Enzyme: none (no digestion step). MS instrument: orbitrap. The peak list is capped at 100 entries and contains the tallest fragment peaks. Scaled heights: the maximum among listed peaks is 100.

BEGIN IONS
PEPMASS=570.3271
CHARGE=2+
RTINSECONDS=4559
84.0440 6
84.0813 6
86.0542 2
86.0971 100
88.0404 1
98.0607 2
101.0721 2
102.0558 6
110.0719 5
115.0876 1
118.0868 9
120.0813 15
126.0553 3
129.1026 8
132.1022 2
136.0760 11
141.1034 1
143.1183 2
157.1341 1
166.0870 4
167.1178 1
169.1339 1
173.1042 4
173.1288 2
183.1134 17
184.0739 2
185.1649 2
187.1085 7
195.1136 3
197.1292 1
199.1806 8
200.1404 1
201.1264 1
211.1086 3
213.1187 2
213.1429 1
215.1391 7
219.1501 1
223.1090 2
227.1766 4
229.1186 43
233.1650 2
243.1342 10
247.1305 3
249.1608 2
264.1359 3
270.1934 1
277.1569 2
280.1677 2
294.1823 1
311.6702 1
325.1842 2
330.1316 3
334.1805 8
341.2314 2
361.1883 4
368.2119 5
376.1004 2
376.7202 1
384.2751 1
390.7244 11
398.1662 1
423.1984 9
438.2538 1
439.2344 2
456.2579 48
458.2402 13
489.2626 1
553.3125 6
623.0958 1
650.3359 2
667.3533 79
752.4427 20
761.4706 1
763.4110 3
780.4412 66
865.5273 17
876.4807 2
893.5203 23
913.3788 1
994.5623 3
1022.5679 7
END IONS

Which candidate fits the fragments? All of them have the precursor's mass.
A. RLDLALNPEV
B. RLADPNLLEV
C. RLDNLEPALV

B fits best. b and y ions with a match: 5 for A, 13 for B and 3 for C.

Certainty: very strong
Annotation:
m/z 118.09: y1
m/z 247.13: y2
m/z 270.19: b2
m/z 341.23: b3
m/z 456.26: b4
m/z 553.31: b5
m/z 277.16: b5²⁺
m/z 667.35: b6
m/z 334.18: b6²⁺
m/z 780.44: b7
m/z 390.72: b7²⁺
m/z 893.52: b8
m/z 1022.57: b9
m/z 229.12: y2-H2O
m/z 438.25: b4-H2O
m/z 439.23: b4-NH3
m/z 650.34: b6-NH3
m/z 763.41: b7-NH3
m/z 752.44: a7
m/z 865.53: a8
m/z 199.18: internal-LL-CO
m/z 215.14: internal-LE-CO
m/z 227.18: internal-LL
m/z 243.13: internal-LE
m/z 398.17: internal-ADPN
m/z 84.04: imm E-H2O
m/z 86.10: imm L/I
m/z 88.04: imm D
m/z 102.06: imm E